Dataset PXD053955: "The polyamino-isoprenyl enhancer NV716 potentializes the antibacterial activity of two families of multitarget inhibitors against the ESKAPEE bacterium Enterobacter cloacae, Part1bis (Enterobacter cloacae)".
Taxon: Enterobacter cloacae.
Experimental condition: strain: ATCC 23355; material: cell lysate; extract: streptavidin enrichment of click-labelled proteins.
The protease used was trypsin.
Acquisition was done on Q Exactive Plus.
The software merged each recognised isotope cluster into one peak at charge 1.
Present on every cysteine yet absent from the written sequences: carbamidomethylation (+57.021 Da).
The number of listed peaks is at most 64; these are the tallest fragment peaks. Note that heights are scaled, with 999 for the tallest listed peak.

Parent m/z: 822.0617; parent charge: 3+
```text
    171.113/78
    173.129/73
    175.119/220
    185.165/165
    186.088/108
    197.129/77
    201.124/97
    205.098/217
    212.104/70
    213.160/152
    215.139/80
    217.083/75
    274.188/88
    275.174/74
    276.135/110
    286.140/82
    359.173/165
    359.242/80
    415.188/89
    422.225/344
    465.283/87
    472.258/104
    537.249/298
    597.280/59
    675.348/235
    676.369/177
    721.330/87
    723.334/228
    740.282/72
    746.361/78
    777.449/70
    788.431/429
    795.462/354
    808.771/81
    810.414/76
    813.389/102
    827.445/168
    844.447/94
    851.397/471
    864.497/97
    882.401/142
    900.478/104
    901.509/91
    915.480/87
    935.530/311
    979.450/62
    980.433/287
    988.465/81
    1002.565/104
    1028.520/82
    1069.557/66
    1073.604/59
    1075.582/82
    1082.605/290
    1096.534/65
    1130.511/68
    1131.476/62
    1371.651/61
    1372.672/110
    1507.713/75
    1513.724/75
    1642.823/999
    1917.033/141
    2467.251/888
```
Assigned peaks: 422.23 (y4), 537.25 (y5 +N(+0.98)), 723.33 (y6 +W), 851.40 (y8 +GA), 980.43 (y9 +E), 205.10 (b2 +FG), 276.14 (b3 +A), 1028.52 (b11), 1371.65 (b14 +IDD), 979.45 (y19-NH3 2+), 359.17 (b4-H2O), 472.26 (b5-H2O)
Rank 1: FGATISGSHVAIDDIEGAWN(+0.98)SSTK
Confidence in the match: probable
Elemental formula: C107H162N28O39; Mass error: +3.2 ppm; Bond coverage: 9 of 23; From protein: Glutamine synthetase (glnA, A0A0M3F0H2); Position in protein: 141-164; Taxon: Enterobacter cloacae; Order taken from the database: F1-G2, T4-A11, I12-D14, G17-A18, S21-K24